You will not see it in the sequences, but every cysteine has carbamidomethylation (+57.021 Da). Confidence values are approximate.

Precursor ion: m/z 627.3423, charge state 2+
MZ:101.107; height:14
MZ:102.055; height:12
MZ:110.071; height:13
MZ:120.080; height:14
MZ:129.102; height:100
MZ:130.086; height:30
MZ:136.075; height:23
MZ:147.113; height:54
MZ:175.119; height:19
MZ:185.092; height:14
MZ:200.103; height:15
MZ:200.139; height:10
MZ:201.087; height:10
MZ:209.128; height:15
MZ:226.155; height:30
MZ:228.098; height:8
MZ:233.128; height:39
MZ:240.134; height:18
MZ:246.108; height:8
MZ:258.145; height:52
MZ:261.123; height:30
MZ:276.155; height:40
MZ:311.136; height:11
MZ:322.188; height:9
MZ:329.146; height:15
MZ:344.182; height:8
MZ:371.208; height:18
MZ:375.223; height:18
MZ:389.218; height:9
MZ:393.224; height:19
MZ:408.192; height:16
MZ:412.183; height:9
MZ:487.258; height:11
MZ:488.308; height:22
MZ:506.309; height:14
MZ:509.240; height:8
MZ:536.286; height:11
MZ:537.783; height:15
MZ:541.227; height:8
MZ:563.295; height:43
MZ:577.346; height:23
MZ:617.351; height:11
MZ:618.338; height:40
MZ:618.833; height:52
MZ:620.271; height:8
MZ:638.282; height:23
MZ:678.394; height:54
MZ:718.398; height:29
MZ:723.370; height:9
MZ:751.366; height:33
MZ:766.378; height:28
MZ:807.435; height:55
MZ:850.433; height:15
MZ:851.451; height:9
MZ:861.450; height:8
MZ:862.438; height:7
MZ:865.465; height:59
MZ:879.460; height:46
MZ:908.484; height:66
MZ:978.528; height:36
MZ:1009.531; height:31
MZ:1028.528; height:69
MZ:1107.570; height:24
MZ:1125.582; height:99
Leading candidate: KPYFTELVEK [almost certain, 99%]
Mods: none
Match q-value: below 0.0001
From protein: Uracil-DNA glycosylase (ung, A0AAJ3V9D7)
Ions assigned: {"y1-18": 129.102, "y9": 1125.582, "y8": 1028.528, "y7": 865.465, "y1": 147.113, "precursor-17^2+": 618.833, "y2-18": 258.145, "b7": 879.460, "y9^2+": 563.295, "precursor-18^2+": 618.338, "y2": 276.155, "int. PY-28": 233.128, "b8": 978.528, "int. PYFTEL": 751.366, "int. PY": 261.123, "b2": 226.155, "y1-17": 130.086, "y6": 718.398, "b6": 766.378, "b9": 1107.570, "imm. Y": 136.075, "int. PYFTE": 638.282, "y4": 488.308, "y3": 375.223, "b3-18": 371.208, "int. PYF": 408.192, "b2-17": 209.128, "imm. F": 120.080, "a1": 101.107, "imm. E": 102.055, "int. YF": 311.136, "y5": 617.351, "b4": 536.286, "b3": 389.218, "int. YFT": 412.183, "int. YFTE": 541.227, "b7-18": 861.450, "int. TEL": 344.182, "int. PYFT": 509.240, "b7-17": 862.438}
Further peaks fit a co-eluting peptide: SGTTTETALAFR/2 at m/z 627.82, with y1 175.119, b3 246.108, y2 322.188, y3 393.224, y4 506.309, y5 577.346, y6 678.394, y7 807.435, y8 908.484, y9 1009.531

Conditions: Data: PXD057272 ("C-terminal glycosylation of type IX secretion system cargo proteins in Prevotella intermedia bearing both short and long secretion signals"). The origin of the sample is Prevotella intermedia ATCC 25611 = DSM 20706. Sample conditions: strain: ATCC 25611; medium: brain-heart infusion and tryptic soy broth with hemin, vitamin K and cysteine; time: 24 h growth. Enzyme used for proteolysis: trypsin. The instrument in this experiment was Orbitrap Fusion Lumos.